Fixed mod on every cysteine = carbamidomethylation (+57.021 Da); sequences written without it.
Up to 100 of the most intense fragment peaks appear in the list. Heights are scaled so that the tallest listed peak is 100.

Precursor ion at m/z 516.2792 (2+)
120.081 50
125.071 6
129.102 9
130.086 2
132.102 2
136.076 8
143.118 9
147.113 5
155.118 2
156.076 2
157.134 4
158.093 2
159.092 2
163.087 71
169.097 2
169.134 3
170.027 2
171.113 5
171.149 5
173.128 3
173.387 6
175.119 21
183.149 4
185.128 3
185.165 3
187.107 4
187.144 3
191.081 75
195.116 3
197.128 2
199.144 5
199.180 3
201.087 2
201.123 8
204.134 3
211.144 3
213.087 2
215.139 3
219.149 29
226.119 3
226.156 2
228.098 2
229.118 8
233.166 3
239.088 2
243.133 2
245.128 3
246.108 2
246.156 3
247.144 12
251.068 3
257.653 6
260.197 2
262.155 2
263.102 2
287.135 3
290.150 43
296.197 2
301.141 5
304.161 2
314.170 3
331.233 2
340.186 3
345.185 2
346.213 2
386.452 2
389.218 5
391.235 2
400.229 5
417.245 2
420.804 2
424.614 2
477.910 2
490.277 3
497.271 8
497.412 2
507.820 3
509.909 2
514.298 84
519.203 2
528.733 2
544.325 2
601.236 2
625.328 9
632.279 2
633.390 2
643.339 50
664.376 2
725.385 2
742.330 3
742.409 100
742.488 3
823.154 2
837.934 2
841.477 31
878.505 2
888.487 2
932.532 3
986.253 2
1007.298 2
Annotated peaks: y1 +R = 175.12, y2 +E = 304.16, y3 +L = 417.25, y4 +P = 514.30, y4²⁺ = 257.65, y5 +E = 643.34, y6 +V = 742.41, y7 +V = 841.48, b1 +[Carbamyl]-F = 191.08, b2 +V = 290.15, b3 +V = 389.22, y1-NH3 = 158.09, y2-NH3 = 287.14, y4-NH3 = 497.27, y5-H2O = 625.33, y6-NH3 = 725.39, a1 = 163.09, a2 = 262.16, internal VV-CO = 171.15, internal PL-CO = 183.15, internal VV = 199.14, internal VE-CO = 201.12, internal PL = 211.14, internal LE-CO = 215.14, internal VE = 229.12, internal LE = 243.13, internal EPL = 340.19, imm(F) = 120.08
Proposed peptide: [Carbamyl]-FVVEPLER
Confidence in the match: 90%
Also possible: none found
Modifications: carbamylation on the N-terminus
Molecular formula: C47H74N12O14
Calculated mass: 1030.5447 Da
Mass error: -0.9 ppm
Measured neutral mass: 1030.544 Da

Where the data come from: Experimental condition: organism: human gut microbiota; material: fecal microbes (stool). Digest: trypsin. The instrument was Orbitrap Fusion, and the fragmentation method was HCD.